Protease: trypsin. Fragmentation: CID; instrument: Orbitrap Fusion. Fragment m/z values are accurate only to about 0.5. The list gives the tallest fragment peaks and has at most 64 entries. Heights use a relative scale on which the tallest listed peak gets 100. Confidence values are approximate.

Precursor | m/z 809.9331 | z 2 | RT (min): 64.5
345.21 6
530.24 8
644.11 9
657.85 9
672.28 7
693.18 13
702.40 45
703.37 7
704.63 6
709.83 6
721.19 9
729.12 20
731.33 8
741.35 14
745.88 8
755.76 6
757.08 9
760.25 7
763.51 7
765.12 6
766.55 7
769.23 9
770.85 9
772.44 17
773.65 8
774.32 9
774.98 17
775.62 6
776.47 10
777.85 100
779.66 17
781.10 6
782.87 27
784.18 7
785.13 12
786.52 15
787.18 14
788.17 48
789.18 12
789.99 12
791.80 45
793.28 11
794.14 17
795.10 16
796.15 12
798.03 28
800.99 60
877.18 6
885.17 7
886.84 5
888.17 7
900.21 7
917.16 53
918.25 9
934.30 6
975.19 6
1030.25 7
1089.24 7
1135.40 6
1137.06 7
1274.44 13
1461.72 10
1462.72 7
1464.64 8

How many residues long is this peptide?
Number of residues: 13.

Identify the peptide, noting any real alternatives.
[TMT6plex]-DGQNSADISITLR 0.99

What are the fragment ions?
800.99  precursor-18^2
917.16  b7
702.40  y6
1274.44  y12
785.13  b6-17
918.25  b7 13C
644.11  b4
731.33  b5
530.24  b3
703.37  y6 13C
784.18  b6-18
888.17  y8
900.21  b7-17
1030.25  b8
345.21  b1
975.19  y9